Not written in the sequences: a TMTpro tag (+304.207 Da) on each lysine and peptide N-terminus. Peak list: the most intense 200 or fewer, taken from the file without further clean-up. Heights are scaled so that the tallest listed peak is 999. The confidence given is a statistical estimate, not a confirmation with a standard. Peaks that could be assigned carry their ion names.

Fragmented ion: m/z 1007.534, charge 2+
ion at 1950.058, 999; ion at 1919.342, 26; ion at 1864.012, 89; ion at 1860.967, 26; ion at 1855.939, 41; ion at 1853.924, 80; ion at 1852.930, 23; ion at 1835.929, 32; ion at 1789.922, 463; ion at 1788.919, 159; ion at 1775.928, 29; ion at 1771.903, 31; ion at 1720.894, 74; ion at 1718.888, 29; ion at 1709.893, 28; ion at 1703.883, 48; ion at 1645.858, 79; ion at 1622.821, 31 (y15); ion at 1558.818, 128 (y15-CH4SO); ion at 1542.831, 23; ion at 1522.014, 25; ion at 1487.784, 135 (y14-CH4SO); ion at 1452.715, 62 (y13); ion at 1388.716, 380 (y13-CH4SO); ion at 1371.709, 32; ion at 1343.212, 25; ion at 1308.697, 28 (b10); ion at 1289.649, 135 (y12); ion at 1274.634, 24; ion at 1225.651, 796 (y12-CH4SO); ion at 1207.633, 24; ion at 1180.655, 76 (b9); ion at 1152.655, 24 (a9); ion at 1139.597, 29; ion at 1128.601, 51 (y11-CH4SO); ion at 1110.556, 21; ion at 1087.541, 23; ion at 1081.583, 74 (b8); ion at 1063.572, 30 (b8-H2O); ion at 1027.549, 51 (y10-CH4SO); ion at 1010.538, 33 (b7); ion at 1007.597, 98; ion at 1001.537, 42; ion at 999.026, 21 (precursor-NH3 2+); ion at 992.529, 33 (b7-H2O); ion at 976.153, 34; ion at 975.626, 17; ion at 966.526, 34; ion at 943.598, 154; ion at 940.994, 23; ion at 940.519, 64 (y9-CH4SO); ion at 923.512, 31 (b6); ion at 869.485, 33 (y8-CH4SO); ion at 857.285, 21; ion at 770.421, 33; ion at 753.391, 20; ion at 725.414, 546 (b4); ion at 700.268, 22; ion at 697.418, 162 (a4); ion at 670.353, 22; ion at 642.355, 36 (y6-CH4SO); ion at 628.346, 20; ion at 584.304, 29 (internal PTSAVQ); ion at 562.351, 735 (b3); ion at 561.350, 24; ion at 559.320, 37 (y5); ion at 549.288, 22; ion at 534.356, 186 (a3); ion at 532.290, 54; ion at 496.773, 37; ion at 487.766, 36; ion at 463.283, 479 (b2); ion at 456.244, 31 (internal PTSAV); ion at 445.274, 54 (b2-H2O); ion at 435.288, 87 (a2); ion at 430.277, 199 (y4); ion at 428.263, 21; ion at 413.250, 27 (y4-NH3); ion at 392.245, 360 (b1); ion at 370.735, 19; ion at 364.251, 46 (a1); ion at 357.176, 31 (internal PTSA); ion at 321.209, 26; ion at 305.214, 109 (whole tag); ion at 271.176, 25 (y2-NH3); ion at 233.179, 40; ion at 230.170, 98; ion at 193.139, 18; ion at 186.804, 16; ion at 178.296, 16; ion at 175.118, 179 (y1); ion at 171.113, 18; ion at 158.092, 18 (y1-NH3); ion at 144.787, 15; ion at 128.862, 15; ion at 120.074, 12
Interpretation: SAVYPTSAVQM[Oxidation]EAALR, probability 99%
Modified residues: oxidation on M11
Chemical formula: C81[13C]7H145N21[15N]2O28S
Calculated monoisotopic mass: 2013.0526 Da
Bonds covered: 12 of 15
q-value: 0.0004
Protein: Mitochondrial peptide methionine sulfoxide reductase (Msra, Q9D6Y7)
Residues: 157-172
Species: Mus musculus
Measured neutral mass: 2013.053 Da

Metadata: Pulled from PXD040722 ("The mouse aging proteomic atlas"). Source species: Mus musculus. Recorded for this sample: strain: C57BL/6J; genotype: wild type; mixed in run: ages 6, 15, 24 and 30 months. For digestion, trypsin was used. Run on Orbitrap Fusion Lumos.